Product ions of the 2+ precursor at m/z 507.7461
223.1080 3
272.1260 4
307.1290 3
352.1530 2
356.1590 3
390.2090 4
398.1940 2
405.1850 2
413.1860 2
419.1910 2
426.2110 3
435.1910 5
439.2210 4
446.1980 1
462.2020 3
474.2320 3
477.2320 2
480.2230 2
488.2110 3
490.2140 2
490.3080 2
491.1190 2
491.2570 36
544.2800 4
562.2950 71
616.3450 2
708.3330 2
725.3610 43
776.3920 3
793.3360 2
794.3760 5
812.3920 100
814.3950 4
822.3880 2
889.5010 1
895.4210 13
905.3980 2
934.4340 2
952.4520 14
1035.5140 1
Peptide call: TTSYATTNR
Posterior probability: 0.99
Chemical formula: C41H67N13O17 | Theoretical neutral mass: 1013.4778 Da | Precursor error: -0.1 ppm | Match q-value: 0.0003 | Measured neutral mass: 1013.478 Da | Order not fixed by the main ion series: T7-R9
Peak assignments:
| m/z | ion |
|---|---|
| 272.1260 | b3-H2O |
| 352.1530 | int(TSY) |
| 390.2090 | y3 |
| 435.1910 | b4-H2O |
| 474.2320 | y4-NH3 |
| 491.2570 | y4 |
| 544.2800 | y5-H2O |
| 562.2950 | y5 |
| 725.3610 | y6 |
| 794.3760 | y7-H2O |
| 812.3920 | y7 |
| 895.4210 | y8-H2O |

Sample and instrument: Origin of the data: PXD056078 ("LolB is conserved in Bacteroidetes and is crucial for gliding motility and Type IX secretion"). Sample origin: Flavobacterium johnsoniae. Enzyme used for proteolysis: trypsin. Run on timsTOF Pro.